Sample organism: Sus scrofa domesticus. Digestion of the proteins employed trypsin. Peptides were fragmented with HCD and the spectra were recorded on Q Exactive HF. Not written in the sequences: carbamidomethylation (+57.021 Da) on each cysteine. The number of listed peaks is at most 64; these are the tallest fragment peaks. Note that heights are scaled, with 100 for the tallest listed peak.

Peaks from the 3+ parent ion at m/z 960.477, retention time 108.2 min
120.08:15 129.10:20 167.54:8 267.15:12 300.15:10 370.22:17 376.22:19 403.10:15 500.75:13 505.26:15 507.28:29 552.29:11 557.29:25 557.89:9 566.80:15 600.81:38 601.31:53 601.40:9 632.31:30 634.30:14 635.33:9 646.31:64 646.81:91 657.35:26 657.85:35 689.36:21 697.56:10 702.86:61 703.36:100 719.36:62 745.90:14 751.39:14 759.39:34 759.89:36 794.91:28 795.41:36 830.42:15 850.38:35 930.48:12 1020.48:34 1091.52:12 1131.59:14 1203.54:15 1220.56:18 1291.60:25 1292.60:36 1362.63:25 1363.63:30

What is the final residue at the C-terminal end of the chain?
Lysine (K)

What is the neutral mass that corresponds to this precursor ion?
Neutral mass = 3 × (m/z − 1.00728) = 2878.409 Da.

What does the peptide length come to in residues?
26 residues in total.

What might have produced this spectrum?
{"VNRHPDPTTLCLIAAEAGLSEEETQK": "99%"}

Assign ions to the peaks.
* 129.10 = y1-18
* 300.15 = internal PTT
* 370.22 = b3
* 376.22 = y3
* 500.75 = b9-18(2+)
* 505.26 = y4
* 507.28 = b4
* 557.29 = b10-18(2+)
* 634.30 = y5
* 646.31 = b11(2+)
* 646.81 = b11(2+) M+1
* 702.86 = b12(2+)
* 703.36 = b12(2+) M+1
* 719.36 = b6
* 759.39 = b13(2+)
* 759.89 = b13(2+) M+1
* 794.91 = b14(2+)
* 795.41 = b14(2+) M+1
* 830.42 = b15(2+)
* 850.38 = y7
* 930.48 = b17(2+)
* 1020.48 = y9
* 1091.52 = y10
* 1131.59 = b10
* 1203.54 = y11-17
* 1220.56 = y11
* 1291.60 = b11
* 1292.60 = b11 M+1
* 1362.63 = y13
* 1363.63 = y13 M+1

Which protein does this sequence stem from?
Homeodomain-only protein (HOPX, Q8MJD6), residues 24 to 49.

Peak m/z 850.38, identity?
m/z 850.38, ion y7, the last 7 residues (SEEETQK), charge 1+.

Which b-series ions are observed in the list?
b3, b4, b6, b10, b11, b12, b13, b14, b15 and b17.